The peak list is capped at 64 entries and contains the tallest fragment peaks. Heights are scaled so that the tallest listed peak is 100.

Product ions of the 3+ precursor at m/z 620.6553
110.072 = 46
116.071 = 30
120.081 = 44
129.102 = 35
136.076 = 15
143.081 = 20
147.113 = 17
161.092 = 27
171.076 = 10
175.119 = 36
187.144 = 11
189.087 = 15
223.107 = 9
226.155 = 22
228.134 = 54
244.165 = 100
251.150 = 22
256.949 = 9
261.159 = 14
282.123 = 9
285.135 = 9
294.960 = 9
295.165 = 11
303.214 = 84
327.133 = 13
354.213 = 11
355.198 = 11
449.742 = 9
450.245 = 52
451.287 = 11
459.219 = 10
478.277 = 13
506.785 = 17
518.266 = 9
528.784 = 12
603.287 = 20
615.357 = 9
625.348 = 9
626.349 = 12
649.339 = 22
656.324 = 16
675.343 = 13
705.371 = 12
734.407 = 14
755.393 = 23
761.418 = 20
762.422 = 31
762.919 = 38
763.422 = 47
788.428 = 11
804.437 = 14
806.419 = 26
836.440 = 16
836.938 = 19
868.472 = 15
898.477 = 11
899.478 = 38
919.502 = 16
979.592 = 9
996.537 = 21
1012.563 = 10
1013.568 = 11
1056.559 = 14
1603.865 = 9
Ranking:
1. STM(ox)GGQLLHLTGMVDKR | almost certain
Modified residues: oxidation on M3
Precursor mass error: +2.5 ppm
Bonds covered: 9 of 16
Protein: Eukaryotic peptide chain release factor GTP-binding subunit (A0A0F7SH46)
Fragment matches:
ion	m/z
y1	175.12
y2	303.21
y6	705.37
y7	806.42
y8	919.50
y9	1056.56
y9 2+	528.78
y13 2+	734.41
y14 2+	762.92
y15 2+	836.44
b2	189.09
y15-CH4SO 2+	804.44
b2-H2O	171.08
a2	161.09
imm(H)	110.07
y14 2+ M+1	763.42
y15 2+ M+1	836.94

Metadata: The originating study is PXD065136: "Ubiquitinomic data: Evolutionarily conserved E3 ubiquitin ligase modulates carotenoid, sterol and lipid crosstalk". The origin of the sample is Phaffia rhodozyma. Proteins were extracted from 12 h cultures in urea buffer, alkylated with iodoacetamide, digested with trypsin and desalted on C18. K-ε-GG peptides were enriched by antibody. Analysis used nanoLC C18 on a Q Exactive HF-X in positive mode, DDA top20 with HCD. Sample details: strain: CBS 6938; genotype: wild type; material: cells; time: 12 h culture; extract: K-ε-GG ubiquitin remnant peptide enrichment. Protease used: trypsin. Precursors were fragmented using HCD; instrument: Q Exactive HF-X.